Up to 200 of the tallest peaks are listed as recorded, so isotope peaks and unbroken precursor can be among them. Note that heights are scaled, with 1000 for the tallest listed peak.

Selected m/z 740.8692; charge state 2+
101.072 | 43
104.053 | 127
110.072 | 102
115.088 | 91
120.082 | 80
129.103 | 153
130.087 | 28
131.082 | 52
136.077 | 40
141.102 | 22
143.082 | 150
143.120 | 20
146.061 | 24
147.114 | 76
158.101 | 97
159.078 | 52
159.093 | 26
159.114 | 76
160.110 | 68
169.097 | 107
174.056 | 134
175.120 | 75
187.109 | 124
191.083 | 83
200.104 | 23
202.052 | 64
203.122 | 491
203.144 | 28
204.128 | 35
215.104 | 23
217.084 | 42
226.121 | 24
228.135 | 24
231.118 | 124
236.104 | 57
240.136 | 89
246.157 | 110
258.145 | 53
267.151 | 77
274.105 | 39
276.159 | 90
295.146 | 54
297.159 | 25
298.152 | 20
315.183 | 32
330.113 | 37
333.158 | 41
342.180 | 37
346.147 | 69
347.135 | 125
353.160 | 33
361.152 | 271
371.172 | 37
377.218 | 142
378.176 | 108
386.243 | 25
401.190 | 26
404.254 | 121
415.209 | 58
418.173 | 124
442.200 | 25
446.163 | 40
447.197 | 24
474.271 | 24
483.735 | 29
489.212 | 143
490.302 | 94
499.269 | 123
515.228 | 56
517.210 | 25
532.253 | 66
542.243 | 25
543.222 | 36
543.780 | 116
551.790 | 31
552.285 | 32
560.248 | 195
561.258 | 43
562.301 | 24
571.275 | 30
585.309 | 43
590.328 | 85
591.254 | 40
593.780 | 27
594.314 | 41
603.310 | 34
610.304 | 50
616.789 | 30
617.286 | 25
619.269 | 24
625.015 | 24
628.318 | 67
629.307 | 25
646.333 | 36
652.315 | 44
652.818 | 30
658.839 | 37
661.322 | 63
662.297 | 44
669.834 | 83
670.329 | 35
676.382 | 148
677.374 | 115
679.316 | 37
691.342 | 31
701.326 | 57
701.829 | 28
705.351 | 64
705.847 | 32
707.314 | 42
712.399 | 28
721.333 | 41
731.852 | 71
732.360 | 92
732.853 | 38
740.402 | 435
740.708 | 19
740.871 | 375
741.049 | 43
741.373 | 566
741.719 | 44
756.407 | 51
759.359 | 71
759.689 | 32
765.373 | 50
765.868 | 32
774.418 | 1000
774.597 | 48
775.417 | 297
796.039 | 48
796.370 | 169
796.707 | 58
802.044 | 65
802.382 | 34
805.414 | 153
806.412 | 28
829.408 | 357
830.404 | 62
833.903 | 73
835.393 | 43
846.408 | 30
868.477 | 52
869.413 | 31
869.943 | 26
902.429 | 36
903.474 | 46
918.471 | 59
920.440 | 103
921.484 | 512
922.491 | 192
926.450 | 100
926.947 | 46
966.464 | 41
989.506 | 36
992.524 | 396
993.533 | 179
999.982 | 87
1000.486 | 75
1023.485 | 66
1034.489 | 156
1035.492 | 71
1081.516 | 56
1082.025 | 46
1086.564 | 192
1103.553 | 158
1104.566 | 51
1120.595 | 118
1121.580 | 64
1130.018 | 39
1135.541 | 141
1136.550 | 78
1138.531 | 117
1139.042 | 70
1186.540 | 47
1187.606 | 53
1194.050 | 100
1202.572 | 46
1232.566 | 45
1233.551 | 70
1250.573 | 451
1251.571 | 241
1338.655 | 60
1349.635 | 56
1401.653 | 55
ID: AAW(diox)QAFPSWKEK
Assignment confidence: 90%
Other contenders: none
PTMs: dioxidation on W3
Calculated monoisotopic mass: 1479.7147 Da
Precursor mass error: +6.2 ppm
Share of listed intensity explained: 41%
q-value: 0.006
Organism: Acididesulfobacillus acetoxydans
Stretches of unproven order: none
Interpreted peaks:
147.11 y1
276.16 y2
404.25 y3
590.33 y4
677.37 y5
774.42 y6
921.48 y7
992.52 y8
1120.60 y9
1338.66 y10
669.83 y10^2+
705.35 y11^2+
143.08 b2
361.15 b3
489.21 b4
560.25 b5
707.31 b6
129.10 y1-H2O
130.09 y1-NH3
258.15 y2-H2O
386.24 y3-H2O
756.41 y6-H2O
903.47 y7-H2O
1103.55 y9-NH3
551.79 y9-H2O^2+
552.29 y9-NH3^2+
661.32 y10-NH3^2+
542.24 b5-H2O
543.22 b5-NH3
115.09 a2
333.16 a3
532.25 a5
731.85 p-H2O^2+
732.36 p-NH3^2+
740.87 p^2+
353.16 int PSW-H2O
371.17 int PSW
418.17 int AW(diox)Q
499.27 int PSWK
101.07 immonium Q
120.08 immonium F
159.09 immonium W
705.85 y11^2+ isotope
741.37 p^2+ isotope
775.42 y6 isotope
922.49 y7 isotope
993.53 y8 isotope
1104.57 y9-NH3 isotope

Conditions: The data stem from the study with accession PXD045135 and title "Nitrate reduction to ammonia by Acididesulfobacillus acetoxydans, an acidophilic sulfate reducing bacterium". This one is from Acididesulfobacillus acetoxydans. The digest was prepared with trypsin. MS instrument: Orbitrap Exploris 480 | fragmentation: HCD.